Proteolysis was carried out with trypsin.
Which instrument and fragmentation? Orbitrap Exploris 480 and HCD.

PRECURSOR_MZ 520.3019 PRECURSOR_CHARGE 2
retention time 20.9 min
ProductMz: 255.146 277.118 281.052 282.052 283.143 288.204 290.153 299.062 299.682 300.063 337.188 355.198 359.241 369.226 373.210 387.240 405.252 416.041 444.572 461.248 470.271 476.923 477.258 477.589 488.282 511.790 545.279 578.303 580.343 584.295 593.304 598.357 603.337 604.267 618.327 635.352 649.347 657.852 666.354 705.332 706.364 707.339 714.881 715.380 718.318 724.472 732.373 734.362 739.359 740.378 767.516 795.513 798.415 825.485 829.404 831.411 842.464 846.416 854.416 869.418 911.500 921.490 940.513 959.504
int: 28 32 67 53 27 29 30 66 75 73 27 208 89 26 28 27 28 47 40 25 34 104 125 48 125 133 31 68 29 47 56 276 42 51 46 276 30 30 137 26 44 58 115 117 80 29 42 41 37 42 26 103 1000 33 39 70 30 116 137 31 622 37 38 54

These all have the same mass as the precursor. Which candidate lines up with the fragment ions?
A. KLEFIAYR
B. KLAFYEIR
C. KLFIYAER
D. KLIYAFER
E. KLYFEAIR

Final answer: E, KLYFEAIR.

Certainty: high
Assigned peaks: 277.118 internal-FE | 288.204 y(2) | 359.241 y(3) | 387.240 b(3)-H2O | 405.252 b(3) | 470.271 y(4)-H2O | 488.282 y(4) | 511.790 precursor-NH3++ | 618.327 y(5)-NH3 | 635.352 y(5) | 798.415 y(6) | 911.500 y(7)
Another precursor seems to contribute: KPPFFDNLPKEPK/3 at m/z 519.62, with 373.210 y(3) | 598.357 y(5) | 732.373 b(6) | 825.485 y(7) | 846.416 b(7) | 940.513 y(8) | 959.504 b(8)